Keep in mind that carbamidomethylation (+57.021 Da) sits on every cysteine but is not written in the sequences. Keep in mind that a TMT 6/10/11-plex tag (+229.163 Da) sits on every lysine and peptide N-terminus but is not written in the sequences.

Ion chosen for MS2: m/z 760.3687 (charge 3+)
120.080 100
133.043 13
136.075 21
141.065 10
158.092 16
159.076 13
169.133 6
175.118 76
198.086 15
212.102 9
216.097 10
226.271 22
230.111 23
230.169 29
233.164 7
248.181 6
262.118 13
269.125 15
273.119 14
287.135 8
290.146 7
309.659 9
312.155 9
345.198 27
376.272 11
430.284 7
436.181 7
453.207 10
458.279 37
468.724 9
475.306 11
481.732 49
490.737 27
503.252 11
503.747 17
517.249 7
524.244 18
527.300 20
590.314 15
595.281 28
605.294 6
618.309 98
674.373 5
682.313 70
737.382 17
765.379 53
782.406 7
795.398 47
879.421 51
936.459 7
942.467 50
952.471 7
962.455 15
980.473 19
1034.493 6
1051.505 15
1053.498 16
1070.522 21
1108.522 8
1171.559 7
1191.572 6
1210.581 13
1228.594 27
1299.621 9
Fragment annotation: 120.080 (immonium F), 133.043 (immonium C(cam)), 136.075 (immonium Y), 141.065 (int(GT-H2O)), 158.092 (y1-NH3), 159.076 (int(GT)), 175.118 (y1), 198.086 (int(NT-H2O)), 212.102 (int(TQ-H2O)), 216.097 (int(NT)), 230.111 (int(TQ)), 230.169 (tag ion), 262.118 (int(FN)), 269.125 (int(NTA-H2O)), 273.119 (y2-NH3), 287.135 (int(NTA)), 290.146 (y2), 345.198 (b1), 430.284 (a2), 436.181 (y3-NH3), 453.207 (y3), 458.279 (b2), 524.244 (y4), 590.314 (a3), 595.281 (y5), 618.309 (b3), 682.313 (y6), 737.382 (a4), 765.379 (b4), 795.398 (y7), 879.421 (b5), 942.467 (y8), 952.471 (a6), 962.455 (b6-H2O), 980.473 (b6), 1051.505 (b7), 1053.498 (y9-NH3), 1070.522 (y9), 1108.522 (b8), 1171.559 (y10), 1191.572 (b9-H2O), 1210.581 (y11-H2O), 1228.594 (y11), 1299.621 (y12)
Peptide call: DICFNTAGTQFLSAAYDR
Confidence in the match: secure, 99%
Next best: nothing close
Molecular formula: C97[13C]4H152N25[15N]O32S; Mass error: -2.1 ppm; Protein's organism: Homo sapiens; Residues whose order the peaks leave open: none

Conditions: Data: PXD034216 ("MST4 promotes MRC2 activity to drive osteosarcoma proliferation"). Taxonomy: Homo sapiens. Recorded for this sample: strain: SaOS-2; material: osteosarcoma cells; tmt mix: MST4 overexpression and empty vector control, three replicates each. The digestion used trypsin. How were the spectra acquired? On Orbitrap Fusion, using HCD.